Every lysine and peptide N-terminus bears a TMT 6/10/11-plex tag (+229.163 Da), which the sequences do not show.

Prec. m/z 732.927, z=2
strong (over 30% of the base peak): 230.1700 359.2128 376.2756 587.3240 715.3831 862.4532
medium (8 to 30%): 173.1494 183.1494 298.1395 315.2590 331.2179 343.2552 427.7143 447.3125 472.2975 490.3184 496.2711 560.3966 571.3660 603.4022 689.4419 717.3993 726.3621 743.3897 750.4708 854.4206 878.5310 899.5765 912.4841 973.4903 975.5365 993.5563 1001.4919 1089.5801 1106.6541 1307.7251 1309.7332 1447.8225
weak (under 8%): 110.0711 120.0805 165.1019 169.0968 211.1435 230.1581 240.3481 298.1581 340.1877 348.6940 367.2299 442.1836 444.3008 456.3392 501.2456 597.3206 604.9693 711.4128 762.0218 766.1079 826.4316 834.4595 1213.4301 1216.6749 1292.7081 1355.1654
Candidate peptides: {"ELDQFINK": "near certain, 99%"}
Formula: C61[13C]8H111N13[15N]2O19
Explained intensity: 49%
Bonds covered: 7 of 7
Protein match: Cell cycle progression 1 (CCPG1, A0A8C0NCQ9)
Location: 710-717
Taxon: Canis lupus
Precursor neutral mass: 1463.839 Da
Order not fixed by the main ion series: none
Peak labels:
120.0805 imm(F)
230.1700 tag ion
331.2179 a1
359.2128 b1
367.2299 y4-NH3 2+
376.2756 y1
444.3008 a2
472.2975 b2
490.3184 y2
587.3240 b3
603.4022 y3
715.3831 b4
750.4708 y4
834.4595 a5
862.4532 b5
878.5310 y5
975.5365 b6
993.5563 y6
1089.5801 b7

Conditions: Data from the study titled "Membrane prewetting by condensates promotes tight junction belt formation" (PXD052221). Sample: Canis lupus familiaris. Conditions of this sample: strain: MDCK-II. For digestion, trypsin was used. Measurements were performed with Orbitrap Fusion Lumos as the instrument.